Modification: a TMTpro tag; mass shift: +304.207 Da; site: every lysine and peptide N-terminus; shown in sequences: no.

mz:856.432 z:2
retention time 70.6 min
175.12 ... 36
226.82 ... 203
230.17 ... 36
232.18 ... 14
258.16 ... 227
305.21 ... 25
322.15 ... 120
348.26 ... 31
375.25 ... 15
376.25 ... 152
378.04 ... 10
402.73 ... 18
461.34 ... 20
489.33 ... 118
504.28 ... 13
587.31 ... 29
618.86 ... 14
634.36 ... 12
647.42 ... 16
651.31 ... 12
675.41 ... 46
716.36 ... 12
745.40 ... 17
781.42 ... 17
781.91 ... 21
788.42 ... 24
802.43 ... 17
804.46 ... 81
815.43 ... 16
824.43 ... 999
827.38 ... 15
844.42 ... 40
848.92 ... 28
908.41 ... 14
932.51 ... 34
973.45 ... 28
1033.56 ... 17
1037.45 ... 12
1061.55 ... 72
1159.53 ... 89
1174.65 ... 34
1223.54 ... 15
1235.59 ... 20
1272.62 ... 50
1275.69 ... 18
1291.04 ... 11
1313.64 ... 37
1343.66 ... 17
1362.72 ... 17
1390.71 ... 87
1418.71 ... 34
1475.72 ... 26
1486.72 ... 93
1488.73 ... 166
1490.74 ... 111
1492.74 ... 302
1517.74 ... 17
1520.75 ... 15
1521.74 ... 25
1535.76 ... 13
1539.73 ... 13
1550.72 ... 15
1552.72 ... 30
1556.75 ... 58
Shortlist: {"AIWEQELTDM[Oxidation]R": 0.99}
PTMs: oxidation on M10; Monoisotopic mass: 1710.8572 Da; Matched intensity: 62%
Annotated peaks: y1 (175.12), y2-CH4SO (258.16), tag ion (305.21), y2 (322.15), a1 (348.26), b1 (376.25), a2 (461.34), b2 (489.33), y5-CH4SO (587.31), a3 (647.42), y5 (651.31), b3 (675.41), y6-CH4SO (716.36), b4 (804.46), precursor-CH4SO²⁺ (824.43), y7-CH4SO (844.42), y7 (908.41), b5 (932.51), y8-CH4SO (973.45), a6 (1033.56), y8 (1037.45), b6 (1061.55), y9-CH4SO (1159.53), b7 (1174.65), y9 (1223.54), y10-CH4SO (1272.62), b8 (1275.69), a9 (1362.72), b9 (1390.71)

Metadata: Digestion of the proteins employed trypsin. Acquisition was done on Orbitrap Fusion Lumos.